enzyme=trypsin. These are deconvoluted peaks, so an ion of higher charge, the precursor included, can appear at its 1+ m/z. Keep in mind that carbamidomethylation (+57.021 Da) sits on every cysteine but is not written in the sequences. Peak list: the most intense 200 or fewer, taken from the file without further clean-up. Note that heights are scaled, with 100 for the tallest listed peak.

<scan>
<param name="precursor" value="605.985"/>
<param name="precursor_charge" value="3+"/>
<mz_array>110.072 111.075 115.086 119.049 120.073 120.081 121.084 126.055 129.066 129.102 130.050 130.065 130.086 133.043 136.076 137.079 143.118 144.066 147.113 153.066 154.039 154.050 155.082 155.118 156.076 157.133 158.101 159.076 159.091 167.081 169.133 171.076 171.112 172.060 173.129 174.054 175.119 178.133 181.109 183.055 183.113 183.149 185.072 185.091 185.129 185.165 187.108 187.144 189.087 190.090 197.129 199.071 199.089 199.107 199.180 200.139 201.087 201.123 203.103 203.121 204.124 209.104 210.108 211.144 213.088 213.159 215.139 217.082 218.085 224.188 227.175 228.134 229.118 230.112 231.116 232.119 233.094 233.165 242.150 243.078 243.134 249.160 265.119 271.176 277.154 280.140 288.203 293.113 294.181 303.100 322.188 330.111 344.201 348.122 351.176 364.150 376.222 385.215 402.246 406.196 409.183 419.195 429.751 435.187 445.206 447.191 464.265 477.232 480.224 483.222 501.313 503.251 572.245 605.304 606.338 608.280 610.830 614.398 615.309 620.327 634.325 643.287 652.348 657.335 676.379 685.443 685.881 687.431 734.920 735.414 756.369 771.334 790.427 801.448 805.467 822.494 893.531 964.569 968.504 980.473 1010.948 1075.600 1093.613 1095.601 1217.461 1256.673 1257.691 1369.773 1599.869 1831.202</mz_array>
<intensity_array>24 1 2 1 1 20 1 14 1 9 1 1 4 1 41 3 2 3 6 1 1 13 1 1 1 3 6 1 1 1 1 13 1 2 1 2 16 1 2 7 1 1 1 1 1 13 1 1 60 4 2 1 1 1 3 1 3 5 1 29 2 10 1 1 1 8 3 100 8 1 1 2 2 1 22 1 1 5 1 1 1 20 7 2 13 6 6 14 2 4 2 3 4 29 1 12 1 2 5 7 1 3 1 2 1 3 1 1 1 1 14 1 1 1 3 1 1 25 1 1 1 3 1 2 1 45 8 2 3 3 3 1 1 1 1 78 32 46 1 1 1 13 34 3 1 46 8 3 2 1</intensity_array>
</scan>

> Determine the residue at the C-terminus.
Residue: arginine (R).

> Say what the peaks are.
y1 = 175.119, y2 = 288.203, y3 = 402.246, y4 = 501.313, y5 = 614.398, y7 = 822.494, y8 = 893.531, y9 = 964.569, y10 = 1093.613, y11 = 1256.673, y13^2 = 734.920, y14 = 1599.869, b2 = 217.082, b3 = 348.122, b4 = 447.191, y2-NH3 = 271.176, y7-NH3 = 805.467, y10-H2O = 1075.600, y11-NH3^2 = 620.327, y12-H2O^2 = 676.379, b2-H2O = 199.071, b3-H2O = 330.111, b14-NH3^2 = 756.369, a2 = 189.087, a4 = 419.195, int. AI-CO = 157.133, int. AH-CO = 181.109, int. AI = 185.129, int. VI-CO = 185.165, int. NL-CO = 200.139, int. EA = 201.087, int. MV-CO = 203.121, int. AH = 209.104, int. VI = 213.159, int. NL = 228.134, int. MV = 231.116, int. IY-CO = 249.160, int. YE-CO = 265.119, int. IY = 277.154, int. AAH = 280.140, int. YE = 293.113, int. HAI = 322.188, int. MVI = 344.201, int. AAHA = 351.176, int. YEA = 364.150, int. VIY = 376.222, int. IYE = 406.196, int. EAAH = 409.183, int. YEAA = 435.187, int. IYEA = 477.232, imm H = 110.072, imm Y = 136.076, imm H isotope = 111.075, imm Y isotope = 137.079, a2 isotope = 190.090, int. MV-CO isotope = 204.124, int. AH isotope = 210.108, b2 isotope = 218.085, int. MV isotope = 232.119

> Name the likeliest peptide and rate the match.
{"SEMVIYEAAHAIVNLR": 0.99}